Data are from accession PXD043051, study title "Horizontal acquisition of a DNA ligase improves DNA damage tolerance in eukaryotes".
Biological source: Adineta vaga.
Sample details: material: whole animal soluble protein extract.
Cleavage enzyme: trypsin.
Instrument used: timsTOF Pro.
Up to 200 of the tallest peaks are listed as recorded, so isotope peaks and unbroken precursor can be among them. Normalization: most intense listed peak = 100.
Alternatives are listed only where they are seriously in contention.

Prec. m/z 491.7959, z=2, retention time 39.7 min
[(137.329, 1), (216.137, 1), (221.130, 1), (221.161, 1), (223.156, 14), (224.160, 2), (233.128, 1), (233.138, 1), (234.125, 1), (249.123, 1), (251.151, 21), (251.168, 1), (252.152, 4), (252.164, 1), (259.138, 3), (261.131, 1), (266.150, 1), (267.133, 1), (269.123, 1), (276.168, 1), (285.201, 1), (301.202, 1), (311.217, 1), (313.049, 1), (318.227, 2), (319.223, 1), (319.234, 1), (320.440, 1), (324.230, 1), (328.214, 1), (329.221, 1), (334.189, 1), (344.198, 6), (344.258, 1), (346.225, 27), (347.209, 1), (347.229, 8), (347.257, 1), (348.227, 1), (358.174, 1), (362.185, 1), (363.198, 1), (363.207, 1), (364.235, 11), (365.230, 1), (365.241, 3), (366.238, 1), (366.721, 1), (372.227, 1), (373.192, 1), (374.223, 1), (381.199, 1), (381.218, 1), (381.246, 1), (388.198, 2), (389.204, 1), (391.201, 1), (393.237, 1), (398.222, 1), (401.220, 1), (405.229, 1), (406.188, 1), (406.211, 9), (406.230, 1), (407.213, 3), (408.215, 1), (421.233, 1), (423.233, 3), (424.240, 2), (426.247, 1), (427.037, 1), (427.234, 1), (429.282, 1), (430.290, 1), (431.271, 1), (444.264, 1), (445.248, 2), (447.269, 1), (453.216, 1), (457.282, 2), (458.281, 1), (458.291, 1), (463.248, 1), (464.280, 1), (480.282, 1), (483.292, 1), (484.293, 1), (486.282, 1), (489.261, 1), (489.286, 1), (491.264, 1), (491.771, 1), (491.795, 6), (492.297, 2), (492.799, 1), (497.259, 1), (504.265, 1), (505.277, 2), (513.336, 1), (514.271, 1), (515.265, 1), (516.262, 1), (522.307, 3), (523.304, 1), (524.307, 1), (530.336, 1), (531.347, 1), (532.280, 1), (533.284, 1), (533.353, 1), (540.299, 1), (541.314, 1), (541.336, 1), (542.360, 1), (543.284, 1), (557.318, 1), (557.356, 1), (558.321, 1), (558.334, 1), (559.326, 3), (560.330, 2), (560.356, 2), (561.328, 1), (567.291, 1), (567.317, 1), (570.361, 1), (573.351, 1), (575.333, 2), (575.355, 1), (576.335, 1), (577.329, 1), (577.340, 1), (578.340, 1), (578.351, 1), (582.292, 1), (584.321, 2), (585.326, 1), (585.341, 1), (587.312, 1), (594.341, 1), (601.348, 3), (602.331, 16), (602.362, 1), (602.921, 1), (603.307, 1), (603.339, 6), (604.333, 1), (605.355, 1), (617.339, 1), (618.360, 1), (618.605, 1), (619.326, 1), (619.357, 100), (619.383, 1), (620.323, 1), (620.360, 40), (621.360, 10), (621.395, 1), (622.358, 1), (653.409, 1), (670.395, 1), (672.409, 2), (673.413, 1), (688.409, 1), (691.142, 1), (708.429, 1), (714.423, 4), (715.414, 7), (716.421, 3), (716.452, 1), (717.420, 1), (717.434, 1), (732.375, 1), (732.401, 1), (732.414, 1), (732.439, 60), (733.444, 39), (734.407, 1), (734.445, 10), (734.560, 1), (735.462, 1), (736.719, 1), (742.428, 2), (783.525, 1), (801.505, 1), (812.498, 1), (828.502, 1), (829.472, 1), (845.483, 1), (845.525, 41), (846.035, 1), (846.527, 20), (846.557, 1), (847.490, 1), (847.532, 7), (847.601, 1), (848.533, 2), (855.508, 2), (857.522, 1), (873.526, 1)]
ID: HLIPVFTR (65%); else HIIPVFTR (30%)
These differ only by I and L, which have the same mass.
Ions assigned (best match): 221.130 [internal FT-CO] | 223.156 [a2] | 224.160 [a2 iso1] | 233.138 [b2-H2O] | 249.123 [internal FT] | 251.151 [b2] | 252.152 [b2 iso1] | 259.138 [y2-NH3] | 276.168 [y2] | 324.230 [internal LIP] | 344.198 [internal PVF] | 346.225 [b3-H2O] | 347.229 [b3-H2O iso1] | 364.235 [b3] | 365.241 [b3 iso1] | 366.721 [y6 2+] | 405.229 [y3-H2O] | 406.211 [y3-NH3] | 406.230 [y3-H2O iso1] | 407.213 [y3-NH3 iso1] | 408.215 [y3-NH3 iso2] | 423.233 [y3] | 445.248 [internal PVFT] | 457.282 [internal IPVF] | 458.281 [internal IPVF iso1] | 491.795 [prec 2+] | 492.297 [prec 2+ iso1] | 492.799 [prec 2+ iso2] | 505.277 [y4-NH3] | 522.307 [y4] | 560.356 [b5] | 601.348 [y5-H2O] | 602.331 [y5-NH3] | 619.357 [y5] | 620.360 [y5 iso1] | 621.360 [y5 iso2] | 622.358 [y5 iso3] | 714.423 [y6-H2O] | 715.414 [y6-NH3] | 716.421 [y6-NH3 iso1] | 717.420 [y6-NH3 iso2] | 732.439 [y6] | 733.444 [y6 iso1] | 734.445 [y6 iso2] | 828.502 [y7-NH3] | 845.525 [y7] | 846.527 [y7 iso1] | 847.532 [y7 iso2] | 848.533 [y7 iso3]